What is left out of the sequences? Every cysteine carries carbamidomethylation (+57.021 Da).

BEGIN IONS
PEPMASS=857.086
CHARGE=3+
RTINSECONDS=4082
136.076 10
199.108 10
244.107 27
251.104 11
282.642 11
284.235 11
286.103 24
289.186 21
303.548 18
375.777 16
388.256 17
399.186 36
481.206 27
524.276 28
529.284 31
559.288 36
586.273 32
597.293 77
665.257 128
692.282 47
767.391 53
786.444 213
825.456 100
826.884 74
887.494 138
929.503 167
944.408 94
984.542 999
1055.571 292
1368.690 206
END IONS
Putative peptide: IAFSGTPMSYADCIAPTGGANVVAAK (about even)
Measured neutral mass: 2568.236 Da
Identified fragments:
289.186 → y3
388.256 → y4
786.444 → y9
887.494 → y10
984.542 → y11
1055.571 → y12
559.288 → b6-H2O
199.108 → internal-TP
251.104 → internal-SY
665.257 → internal-PMSYAD
136.076 → imm. Y

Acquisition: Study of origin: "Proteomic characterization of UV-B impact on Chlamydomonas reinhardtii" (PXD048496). The biological material was derived from Chlamydomonas reinhardtii. Recorded for this sample: material: cells, membrane-enriched pellet; treatment: UV-B; time: 16 h; medium: High Salt Medium. Cleaved with trypsin. Instrument used: Q Exactive HF.